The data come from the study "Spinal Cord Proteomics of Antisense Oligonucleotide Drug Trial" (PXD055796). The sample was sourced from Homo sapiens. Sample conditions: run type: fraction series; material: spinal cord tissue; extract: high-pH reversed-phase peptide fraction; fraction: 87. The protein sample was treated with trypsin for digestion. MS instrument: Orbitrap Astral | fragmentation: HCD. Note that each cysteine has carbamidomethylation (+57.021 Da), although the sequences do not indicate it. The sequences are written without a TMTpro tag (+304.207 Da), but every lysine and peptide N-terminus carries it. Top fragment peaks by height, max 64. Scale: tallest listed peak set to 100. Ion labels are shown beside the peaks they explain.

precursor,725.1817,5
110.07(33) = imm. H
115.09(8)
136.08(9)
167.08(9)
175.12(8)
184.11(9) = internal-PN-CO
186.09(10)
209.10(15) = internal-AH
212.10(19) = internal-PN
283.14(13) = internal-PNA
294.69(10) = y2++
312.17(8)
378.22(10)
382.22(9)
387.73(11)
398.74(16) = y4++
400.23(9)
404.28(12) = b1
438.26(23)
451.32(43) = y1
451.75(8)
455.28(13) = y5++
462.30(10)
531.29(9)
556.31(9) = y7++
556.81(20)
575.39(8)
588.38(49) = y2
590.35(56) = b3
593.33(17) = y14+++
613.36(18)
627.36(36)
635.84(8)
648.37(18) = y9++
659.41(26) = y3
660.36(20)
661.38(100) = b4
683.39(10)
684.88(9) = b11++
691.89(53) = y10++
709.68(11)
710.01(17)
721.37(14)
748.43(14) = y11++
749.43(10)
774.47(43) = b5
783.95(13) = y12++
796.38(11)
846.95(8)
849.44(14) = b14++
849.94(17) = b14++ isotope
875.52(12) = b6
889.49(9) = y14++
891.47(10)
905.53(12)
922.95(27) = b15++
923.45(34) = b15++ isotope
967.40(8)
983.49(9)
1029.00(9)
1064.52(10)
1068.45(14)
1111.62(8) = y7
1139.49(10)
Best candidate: VADALTN(deam)AVAHVDDM(ox)PNALSALSDLHAHK
Probability: 0.95
Modifications: deamidation on N7 and oxidation on M15
Chemical formula: C144[13C]14H255N39[15N]4O51S
Calculated mass: 3620.8754 Da
Precursor mass error: -0.9 ppm
Share of listed intensity explained: 63%
Bonds covered: 18 of 28
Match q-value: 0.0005
Protein's organism: Homo sapiens
Measured neutral mass: 3620.872 Da